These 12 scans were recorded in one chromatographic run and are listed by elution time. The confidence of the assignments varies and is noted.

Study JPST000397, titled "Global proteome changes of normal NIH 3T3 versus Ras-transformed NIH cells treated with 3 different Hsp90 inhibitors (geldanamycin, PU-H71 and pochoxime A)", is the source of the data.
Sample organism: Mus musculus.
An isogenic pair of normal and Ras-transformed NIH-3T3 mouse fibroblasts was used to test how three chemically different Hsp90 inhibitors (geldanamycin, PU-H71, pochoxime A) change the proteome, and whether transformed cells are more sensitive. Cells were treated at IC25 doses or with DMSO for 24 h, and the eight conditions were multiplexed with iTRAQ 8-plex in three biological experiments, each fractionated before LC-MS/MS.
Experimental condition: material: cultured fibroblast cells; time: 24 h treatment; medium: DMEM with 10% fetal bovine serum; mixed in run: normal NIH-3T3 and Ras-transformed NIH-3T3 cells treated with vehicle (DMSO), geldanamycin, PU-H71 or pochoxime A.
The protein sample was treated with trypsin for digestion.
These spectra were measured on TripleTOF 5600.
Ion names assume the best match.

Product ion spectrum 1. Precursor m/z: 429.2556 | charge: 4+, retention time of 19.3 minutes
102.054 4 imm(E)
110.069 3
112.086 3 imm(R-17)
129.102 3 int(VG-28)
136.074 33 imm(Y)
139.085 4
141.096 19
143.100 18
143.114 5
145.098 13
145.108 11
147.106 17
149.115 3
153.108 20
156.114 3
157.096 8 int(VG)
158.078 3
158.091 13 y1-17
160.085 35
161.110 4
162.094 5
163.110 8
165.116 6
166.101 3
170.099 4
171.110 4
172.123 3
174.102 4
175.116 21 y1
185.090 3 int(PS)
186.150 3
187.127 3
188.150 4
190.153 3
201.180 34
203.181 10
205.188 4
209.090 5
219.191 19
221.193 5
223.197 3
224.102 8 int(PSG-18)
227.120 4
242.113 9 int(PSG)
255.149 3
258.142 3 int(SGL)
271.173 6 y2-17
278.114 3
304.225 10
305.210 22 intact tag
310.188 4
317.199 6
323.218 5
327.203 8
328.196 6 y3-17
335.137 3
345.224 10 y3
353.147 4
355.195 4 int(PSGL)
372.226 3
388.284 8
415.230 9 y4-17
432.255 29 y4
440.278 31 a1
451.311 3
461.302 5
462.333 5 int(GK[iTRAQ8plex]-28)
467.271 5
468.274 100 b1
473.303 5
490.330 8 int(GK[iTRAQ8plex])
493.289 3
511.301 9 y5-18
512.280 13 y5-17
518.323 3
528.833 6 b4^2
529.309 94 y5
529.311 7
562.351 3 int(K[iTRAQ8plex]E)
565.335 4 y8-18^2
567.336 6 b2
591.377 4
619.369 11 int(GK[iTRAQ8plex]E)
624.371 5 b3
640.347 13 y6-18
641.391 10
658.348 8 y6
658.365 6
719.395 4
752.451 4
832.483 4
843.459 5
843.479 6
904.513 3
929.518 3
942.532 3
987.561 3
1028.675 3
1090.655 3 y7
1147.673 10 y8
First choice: [iTRAQ8plex]-YVGK[iTRAQ8plex]EPSGLR (99%)
Mods: an iTRAQ 8-plex tag on the N-terminus and an iTRAQ 8-plex tag on K4; Molecular formula: C63[13C]14H128N20[15N]2O21; Calculated monoisotopic mass: 1713.0035 Da; Mass error: -5.9 ppm; Intensity explained: 54%; Bonds covered: 8 of 9; Residues whose order the peaks leave open: G8-L9

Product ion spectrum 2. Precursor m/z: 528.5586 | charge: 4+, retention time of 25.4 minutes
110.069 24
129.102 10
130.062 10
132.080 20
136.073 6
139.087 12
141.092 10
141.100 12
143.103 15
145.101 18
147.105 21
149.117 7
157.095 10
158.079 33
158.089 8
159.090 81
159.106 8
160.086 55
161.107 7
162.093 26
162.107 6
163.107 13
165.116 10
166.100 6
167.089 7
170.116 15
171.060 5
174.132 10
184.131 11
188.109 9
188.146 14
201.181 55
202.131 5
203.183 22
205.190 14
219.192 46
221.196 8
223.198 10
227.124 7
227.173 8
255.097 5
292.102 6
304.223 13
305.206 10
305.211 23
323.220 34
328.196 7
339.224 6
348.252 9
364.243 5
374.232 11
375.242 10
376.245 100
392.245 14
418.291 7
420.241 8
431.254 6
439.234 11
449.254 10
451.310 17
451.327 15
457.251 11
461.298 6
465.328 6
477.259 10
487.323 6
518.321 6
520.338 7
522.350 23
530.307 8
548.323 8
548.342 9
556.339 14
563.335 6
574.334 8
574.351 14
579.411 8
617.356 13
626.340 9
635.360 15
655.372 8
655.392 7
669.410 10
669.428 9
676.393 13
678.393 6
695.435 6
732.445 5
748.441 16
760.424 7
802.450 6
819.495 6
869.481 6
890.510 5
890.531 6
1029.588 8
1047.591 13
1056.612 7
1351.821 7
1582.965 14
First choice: unknown

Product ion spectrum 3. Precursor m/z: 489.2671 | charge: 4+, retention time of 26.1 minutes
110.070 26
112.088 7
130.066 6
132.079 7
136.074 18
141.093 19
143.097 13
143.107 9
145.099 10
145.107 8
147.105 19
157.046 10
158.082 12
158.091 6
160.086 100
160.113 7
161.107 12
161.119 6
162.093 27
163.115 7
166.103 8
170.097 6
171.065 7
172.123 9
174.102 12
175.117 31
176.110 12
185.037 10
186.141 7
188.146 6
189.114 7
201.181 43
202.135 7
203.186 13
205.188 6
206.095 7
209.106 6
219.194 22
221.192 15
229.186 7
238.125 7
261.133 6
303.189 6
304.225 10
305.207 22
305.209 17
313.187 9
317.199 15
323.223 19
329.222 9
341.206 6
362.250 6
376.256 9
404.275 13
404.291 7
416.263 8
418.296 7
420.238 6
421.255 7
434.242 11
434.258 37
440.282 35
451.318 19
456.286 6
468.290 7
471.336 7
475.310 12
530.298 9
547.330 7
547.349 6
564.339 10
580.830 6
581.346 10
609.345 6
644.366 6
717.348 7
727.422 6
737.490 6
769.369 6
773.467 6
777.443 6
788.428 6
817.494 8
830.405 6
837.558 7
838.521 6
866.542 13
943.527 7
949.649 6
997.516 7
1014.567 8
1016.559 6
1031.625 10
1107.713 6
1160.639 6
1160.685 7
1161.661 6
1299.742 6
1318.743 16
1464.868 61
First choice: no reliable match

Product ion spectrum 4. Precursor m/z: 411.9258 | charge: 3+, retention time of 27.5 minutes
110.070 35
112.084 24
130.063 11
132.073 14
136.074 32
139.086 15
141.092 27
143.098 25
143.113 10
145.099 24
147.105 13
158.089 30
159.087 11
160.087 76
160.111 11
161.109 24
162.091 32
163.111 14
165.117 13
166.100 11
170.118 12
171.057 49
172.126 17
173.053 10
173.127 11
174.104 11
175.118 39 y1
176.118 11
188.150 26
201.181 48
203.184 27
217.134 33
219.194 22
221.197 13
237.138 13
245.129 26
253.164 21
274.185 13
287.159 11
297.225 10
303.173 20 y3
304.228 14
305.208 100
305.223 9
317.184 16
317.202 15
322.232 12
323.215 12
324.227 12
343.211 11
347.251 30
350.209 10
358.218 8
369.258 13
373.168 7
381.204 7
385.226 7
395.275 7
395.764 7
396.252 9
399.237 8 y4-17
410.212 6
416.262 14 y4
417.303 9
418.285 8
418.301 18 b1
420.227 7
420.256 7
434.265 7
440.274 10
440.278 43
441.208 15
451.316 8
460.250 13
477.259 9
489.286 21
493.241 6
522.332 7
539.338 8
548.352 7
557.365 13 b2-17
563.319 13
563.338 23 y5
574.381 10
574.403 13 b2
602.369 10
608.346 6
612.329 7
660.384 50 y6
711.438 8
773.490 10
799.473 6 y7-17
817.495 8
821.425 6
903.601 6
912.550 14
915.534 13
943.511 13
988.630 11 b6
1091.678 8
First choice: [iTRAQ8plex]-LRPFLGAR (90%)
Mods: an iTRAQ 8-plex tag on the N-terminus; Molecular formula: C50[13C]7H96N17[15N]O12; Calculated monoisotopic mass: 1232.7660 Da; Mass error: -8.5 ppm; Intensity explained: 13%; Bonds covered: 7 of 7; Residues whose order the peaks leave open: none

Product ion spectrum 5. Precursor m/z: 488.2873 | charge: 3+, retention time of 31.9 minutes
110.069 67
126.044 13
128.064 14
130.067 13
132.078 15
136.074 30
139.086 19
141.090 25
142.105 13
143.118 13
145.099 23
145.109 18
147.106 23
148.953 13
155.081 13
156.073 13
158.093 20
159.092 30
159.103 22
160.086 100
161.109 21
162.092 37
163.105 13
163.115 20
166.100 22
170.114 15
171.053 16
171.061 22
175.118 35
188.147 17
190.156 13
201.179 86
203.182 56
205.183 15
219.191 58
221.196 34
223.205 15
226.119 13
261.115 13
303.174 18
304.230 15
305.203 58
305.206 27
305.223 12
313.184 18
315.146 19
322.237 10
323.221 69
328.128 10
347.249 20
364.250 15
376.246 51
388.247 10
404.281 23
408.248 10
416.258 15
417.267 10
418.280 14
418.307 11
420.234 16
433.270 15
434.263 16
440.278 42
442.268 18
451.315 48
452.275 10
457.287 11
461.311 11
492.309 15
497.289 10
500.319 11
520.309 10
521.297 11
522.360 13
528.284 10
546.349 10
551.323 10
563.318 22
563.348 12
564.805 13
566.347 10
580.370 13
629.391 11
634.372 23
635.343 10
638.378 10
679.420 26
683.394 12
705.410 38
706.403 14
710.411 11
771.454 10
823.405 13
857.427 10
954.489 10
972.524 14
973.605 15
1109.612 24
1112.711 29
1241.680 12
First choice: no peptide assigned

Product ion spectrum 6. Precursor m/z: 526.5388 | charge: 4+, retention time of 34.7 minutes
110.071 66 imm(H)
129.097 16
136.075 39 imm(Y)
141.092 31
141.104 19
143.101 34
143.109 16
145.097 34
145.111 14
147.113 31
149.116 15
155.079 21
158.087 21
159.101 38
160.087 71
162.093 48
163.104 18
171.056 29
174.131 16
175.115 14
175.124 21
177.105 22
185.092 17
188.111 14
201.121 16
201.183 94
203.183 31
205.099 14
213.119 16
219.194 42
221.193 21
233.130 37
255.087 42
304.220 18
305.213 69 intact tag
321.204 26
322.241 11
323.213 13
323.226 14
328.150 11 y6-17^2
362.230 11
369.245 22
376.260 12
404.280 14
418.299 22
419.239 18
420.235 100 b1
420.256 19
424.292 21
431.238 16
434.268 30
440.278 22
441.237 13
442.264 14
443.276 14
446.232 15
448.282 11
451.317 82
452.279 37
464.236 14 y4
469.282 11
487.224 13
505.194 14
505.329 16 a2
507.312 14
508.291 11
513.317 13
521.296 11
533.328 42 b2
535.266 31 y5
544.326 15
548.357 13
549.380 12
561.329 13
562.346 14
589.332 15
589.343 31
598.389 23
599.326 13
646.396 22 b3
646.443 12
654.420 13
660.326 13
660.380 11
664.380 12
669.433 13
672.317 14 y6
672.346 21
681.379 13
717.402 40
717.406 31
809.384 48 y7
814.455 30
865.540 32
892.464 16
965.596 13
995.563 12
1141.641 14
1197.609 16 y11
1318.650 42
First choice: [iTRAQ8plex]-DLLPYGFAIHHAGMTR (90%)
Mods: an iTRAQ 8-plex tag on the N-terminus; Molecular formula: C89[13C]7H147N26[15N]O24S; Calculated monoisotopic mass: 2102.1038 Da; Mass error: +10.6 ppm; Intensity explained: 20%; Bonds covered: 8 of 15; Residues whose order the peaks leave open: P4-Y5, G6-I9, G13-R16

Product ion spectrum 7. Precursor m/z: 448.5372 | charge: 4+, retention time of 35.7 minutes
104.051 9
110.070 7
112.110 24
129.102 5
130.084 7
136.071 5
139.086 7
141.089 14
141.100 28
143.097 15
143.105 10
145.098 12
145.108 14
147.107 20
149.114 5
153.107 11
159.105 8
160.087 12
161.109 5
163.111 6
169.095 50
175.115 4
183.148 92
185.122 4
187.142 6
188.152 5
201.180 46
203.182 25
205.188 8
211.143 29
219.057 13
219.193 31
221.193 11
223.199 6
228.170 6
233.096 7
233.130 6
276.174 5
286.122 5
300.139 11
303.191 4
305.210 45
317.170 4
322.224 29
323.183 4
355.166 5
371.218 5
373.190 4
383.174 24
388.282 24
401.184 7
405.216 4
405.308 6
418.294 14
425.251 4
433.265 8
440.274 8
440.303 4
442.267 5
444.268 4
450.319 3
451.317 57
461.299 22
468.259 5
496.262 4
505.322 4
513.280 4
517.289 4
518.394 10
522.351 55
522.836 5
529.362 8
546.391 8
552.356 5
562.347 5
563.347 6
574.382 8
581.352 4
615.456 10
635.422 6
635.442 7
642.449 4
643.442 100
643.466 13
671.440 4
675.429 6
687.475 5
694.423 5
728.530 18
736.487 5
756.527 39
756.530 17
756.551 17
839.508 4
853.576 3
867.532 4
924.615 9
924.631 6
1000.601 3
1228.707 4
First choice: no confident match

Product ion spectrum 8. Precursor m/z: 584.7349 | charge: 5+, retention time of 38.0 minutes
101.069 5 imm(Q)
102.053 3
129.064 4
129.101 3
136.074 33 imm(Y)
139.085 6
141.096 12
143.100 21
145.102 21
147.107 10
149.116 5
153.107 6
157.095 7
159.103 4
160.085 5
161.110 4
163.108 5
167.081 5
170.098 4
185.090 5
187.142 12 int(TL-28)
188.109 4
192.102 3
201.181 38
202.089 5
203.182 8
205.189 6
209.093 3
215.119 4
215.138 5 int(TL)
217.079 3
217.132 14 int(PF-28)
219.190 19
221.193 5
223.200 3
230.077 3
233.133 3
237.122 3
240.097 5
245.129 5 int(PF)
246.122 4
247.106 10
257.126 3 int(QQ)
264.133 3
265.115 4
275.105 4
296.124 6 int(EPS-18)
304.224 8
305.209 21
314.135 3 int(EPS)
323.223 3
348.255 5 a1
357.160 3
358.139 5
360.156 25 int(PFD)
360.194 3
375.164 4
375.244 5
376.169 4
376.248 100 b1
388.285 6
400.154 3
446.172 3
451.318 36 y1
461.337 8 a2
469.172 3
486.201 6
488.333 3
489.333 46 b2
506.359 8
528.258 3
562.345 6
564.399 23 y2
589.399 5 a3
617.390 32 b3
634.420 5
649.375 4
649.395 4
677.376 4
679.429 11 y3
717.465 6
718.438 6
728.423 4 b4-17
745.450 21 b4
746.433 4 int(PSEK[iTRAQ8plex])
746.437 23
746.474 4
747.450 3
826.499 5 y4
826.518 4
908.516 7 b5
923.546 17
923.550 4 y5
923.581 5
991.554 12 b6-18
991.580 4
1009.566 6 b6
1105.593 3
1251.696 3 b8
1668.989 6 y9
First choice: [iTRAQ8plex]-ALQQYTLEPSEK[iTRAQ8plex]PFDLK[iTRAQ8plex] (99%)
Mods: an iTRAQ 8-plex tag on the N-terminus, an iTRAQ 8-plex tag on K12 and an iTRAQ 8-plex tag on K17; Molecular formula: C113[13C]21H215N30[15N]3O38; Calculated monoisotopic mass: 2918.6521 Da; Mass error: -4.8 ppm; Intensity explained: 50%; Bonds covered: 12 of 16; Residues whose order the peaks leave open: L7-E8, P9-K12

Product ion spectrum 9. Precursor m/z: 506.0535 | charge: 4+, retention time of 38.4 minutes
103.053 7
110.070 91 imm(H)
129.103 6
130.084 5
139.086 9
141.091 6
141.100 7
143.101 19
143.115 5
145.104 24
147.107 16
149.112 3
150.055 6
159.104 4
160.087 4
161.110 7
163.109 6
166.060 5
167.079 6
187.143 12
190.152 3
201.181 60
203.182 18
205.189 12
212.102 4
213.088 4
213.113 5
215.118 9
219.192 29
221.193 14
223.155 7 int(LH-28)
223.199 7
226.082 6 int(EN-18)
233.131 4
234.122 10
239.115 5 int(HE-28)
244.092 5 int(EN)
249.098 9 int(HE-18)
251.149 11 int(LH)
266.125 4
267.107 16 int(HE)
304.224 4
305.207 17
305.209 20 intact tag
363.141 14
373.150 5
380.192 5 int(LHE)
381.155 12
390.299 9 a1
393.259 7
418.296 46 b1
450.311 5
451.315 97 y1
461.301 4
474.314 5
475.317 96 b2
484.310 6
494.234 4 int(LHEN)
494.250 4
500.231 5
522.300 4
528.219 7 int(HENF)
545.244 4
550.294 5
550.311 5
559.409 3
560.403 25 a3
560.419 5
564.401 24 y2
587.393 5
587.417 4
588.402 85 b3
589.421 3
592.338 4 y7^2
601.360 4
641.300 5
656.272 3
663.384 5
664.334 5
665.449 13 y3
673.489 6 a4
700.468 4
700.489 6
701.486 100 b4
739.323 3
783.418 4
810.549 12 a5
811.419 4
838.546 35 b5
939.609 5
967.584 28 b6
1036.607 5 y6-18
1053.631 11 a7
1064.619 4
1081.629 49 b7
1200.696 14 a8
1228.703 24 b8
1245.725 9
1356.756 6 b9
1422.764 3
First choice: [iTRAQ8plex]-IGILHENFQTLK[iTRAQ8plex] (99%)
Mods: an iTRAQ 8-plex tag on the N-terminus and an iTRAQ 8-plex tag on K12; Molecular formula: C79[13C]14H153N23[15N]2O24; Calculated monoisotopic mass: 2020.1931 Da; Mass error: -4.0 ppm; Intensity explained: 62%; Bonds covered: 11 of 11; Residues whose order the peaks leave open: none

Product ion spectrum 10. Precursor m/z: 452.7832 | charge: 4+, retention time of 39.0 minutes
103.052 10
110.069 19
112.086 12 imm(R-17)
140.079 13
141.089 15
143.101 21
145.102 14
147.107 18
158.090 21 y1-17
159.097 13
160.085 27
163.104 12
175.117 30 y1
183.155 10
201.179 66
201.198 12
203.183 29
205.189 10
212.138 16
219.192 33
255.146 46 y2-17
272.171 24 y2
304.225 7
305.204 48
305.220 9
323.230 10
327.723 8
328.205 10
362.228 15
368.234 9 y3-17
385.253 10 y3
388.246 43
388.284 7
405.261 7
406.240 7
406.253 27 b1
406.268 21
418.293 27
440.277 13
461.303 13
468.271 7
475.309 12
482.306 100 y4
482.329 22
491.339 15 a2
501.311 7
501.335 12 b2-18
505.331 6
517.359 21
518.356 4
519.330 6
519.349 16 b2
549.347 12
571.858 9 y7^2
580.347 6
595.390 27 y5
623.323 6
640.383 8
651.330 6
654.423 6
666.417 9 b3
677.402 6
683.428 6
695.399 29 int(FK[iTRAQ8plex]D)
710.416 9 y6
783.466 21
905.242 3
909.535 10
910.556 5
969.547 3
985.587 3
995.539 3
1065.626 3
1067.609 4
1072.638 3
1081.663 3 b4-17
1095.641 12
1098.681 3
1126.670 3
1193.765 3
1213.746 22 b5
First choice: [iTRAQ8plex]-TIFK[iTRAQ8plex]DLPLPR (99%)
Mods: an iTRAQ 8-plex tag on the N-terminus and an iTRAQ 8-plex tag on K4; Molecular formula: C71[13C]14H142N20[15N]2O20; Calculated monoisotopic mass: 1807.1181 Da; Mass error: -8.0 ppm; Intensity explained: 35%; Bonds covered: 9 of 9; Residues whose order the peaks leave open: none

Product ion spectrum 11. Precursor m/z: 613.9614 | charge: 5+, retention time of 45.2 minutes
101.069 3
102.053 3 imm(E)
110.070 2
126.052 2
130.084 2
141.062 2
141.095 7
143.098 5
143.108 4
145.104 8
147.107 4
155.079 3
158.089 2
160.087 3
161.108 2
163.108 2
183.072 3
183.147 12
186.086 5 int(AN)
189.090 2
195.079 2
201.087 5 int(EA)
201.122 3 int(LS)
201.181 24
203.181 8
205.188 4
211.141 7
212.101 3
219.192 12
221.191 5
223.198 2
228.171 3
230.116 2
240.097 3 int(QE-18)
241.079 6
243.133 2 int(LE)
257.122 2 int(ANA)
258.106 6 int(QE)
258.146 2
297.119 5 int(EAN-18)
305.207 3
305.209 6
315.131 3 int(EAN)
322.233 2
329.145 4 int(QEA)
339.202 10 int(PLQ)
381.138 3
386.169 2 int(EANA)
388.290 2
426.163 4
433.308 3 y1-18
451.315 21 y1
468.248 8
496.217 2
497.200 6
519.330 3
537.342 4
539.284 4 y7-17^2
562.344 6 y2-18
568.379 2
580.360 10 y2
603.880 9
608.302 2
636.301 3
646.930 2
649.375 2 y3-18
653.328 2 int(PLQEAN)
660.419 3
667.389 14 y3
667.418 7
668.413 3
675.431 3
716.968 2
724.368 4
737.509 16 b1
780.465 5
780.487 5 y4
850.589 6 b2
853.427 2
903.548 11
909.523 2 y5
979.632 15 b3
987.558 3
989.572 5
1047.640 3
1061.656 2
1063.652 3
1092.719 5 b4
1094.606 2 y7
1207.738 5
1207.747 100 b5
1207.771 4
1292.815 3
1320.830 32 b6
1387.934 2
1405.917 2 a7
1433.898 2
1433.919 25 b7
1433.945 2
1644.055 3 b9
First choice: [iTRAQ8plex]-K[iTRAQ8plex]LELDILPLQEANAELSEK[iTRAQ8plex] (99%)
Mods: an iTRAQ 8-plex tag on the N-terminus, an iTRAQ 8-plex tag on K1 and an iTRAQ 8-plex tag on K19; Molecular formula: C116[13C]21H233N32[15N]3O42; Calculated monoisotopic mass: 3064.7788 Da; Mass error: -2.7 ppm; Intensity explained: 54%; Bonds covered: 14 of 18; Residues whose order the peaks leave open: P8-L9, Q10-A12, N13-A14

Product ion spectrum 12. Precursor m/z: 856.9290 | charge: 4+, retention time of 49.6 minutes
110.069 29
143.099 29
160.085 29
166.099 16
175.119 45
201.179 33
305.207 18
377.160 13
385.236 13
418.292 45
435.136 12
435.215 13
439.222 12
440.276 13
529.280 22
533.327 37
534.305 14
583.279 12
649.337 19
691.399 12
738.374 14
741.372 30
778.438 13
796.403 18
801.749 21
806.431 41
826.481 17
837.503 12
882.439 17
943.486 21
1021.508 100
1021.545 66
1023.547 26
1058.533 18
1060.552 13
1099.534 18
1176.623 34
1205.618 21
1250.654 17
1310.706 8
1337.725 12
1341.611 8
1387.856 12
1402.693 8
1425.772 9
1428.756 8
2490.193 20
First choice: unassigned